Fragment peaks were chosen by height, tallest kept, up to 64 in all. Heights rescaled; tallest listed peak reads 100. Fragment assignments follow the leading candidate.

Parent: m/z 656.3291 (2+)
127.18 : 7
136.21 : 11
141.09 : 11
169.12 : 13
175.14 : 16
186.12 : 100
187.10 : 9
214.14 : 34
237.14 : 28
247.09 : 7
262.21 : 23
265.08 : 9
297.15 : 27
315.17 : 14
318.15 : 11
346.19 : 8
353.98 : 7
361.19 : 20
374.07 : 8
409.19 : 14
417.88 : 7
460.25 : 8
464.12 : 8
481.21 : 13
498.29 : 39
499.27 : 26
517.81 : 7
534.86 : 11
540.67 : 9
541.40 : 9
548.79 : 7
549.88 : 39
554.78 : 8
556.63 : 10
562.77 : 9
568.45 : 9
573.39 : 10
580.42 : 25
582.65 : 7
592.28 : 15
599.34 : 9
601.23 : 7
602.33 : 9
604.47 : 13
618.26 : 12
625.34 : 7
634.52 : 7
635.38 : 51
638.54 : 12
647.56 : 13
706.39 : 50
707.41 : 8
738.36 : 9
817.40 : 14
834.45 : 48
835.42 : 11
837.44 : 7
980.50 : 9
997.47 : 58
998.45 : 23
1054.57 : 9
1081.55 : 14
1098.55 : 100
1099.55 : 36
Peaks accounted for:
* 175.14 = y1
* 262.21 = y2
* 361.19 = y3
* 498.29 = y4
* 635.38 = y5
* 318.15 = y5^2+
* 706.39 = y6
* 353.98 = y6^2+
* 834.45 = y7
* 417.88 = y7^2+
* 997.47 = y8
* 1098.55 = y9
* 549.88 = y9^2+
* 599.34 = y10^2+
* 214.14 = b2
* 315.17 = b3
* 817.40 = y7-NH3
* 980.50 = y8-NH3
* 1081.55 = y9-NH3
* 297.15 = b3-H2O
* 460.25 = b4-H2O
* 186.12 = a2
* 647.56 = p-H2O^2+
* 136.21 = imm. Y
* 707.41 = y6 M+1
* 835.42 = y7 M+1
* 998.45 = y8 M+1
* 1099.55 = y9 M+1
Plausible peptides:
1) NVTYQAHHVSR - 0.99
Modifications: none
Share of listed intensity explained: 67%
Backbone bonds with an ion: 10 of 10
Protein: Bifunctional 3'-phosphoadenosine 5'-phosphosulfate synthase 1 (PAPSS1, O43252)
Protein's organism: Homo sapiens
Neutral mass: 1310.644 Da
Peptide ends: one end was not made by the enzyme
Order not shown by the fragments: none

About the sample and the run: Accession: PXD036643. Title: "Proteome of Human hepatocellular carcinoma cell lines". organism=Homo sapiens. Cells lysed in T-PER with sonication, FASP trypsin digestion, high-pH reversed-phase tip fractionation into six fractions; nanoLC C18 80-min gradient on Orbitrap Fusion Lumos, DDA with HCD and ion-trap MS2. Proteins were digested with trypsin. Fragmentation = HCD. Fragments were measured at unit resolution, so match them within 0.5 m/z.